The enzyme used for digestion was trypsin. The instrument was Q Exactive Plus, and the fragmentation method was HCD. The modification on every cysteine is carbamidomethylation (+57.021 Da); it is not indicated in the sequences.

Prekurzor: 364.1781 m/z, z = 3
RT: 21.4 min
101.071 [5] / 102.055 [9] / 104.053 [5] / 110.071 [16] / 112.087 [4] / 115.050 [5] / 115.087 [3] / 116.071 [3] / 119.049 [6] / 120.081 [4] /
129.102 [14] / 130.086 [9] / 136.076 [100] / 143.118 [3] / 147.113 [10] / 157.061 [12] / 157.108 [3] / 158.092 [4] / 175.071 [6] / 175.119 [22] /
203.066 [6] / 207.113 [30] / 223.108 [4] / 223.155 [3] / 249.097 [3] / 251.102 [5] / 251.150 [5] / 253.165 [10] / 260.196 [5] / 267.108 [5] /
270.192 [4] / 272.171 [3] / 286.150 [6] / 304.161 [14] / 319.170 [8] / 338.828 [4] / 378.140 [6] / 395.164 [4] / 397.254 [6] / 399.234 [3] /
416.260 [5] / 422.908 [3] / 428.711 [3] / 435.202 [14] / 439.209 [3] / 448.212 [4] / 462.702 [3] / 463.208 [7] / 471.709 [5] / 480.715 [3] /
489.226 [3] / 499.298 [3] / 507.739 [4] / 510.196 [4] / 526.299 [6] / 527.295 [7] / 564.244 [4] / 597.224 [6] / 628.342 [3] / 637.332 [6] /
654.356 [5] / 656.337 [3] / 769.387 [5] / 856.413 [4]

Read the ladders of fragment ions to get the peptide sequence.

Precursor (3+) at m/z 364.1781: neutral mass 1089.512 Da.

y ions: C-terminus first, starting mass water plus a proton (19.018):
y1 147.113: +128.095 = K
y2 260.196: +113.083 = L/I
y3 397.254: +137.058 = H
y4 526.299: +129.045 = E
y5 654.356: +128.057 = Q
y6 769.387: +115.031 = D
y7 856.413: +87.026 = S
MH+ exceeds the last y ion by 234.11, corresponding to a gap that fits A + Y, or F + S, or H + P (order open)

From these steps alone: <234.11>SDQEHLK. Leu and Ile weigh the same, so both are written L.

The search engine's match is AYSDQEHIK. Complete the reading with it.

234.11 Da is AY, whose residues add up to 234.100.
The whole peptide comes to 1089.509 Da, against 1089.512 measured.

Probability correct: 99%
Peak identities:
mz,ion
147.113,y1
260.196,y2
397.254,y3
526.299,y4
654.356,y5
769.387,y6
856.413,y7
428.711,y7^2
129.102,y1-H2O
130.086,y1-NH3
637.332,y5-NH3
319.170,y5-NH3^2
207.113,a2
175.071,internal SD-CO
203.066,internal SD
223.108,internal YS-CO
223.155,internal HI-CO
249.097,internal EH-H2O
251.102,internal YS
251.150,internal HI
267.108,internal EH
395.164,internal QEH
510.196,internal DQEH
101.071,imm. Q
102.055,imm. E
110.071,imm. H
136.076,imm. Y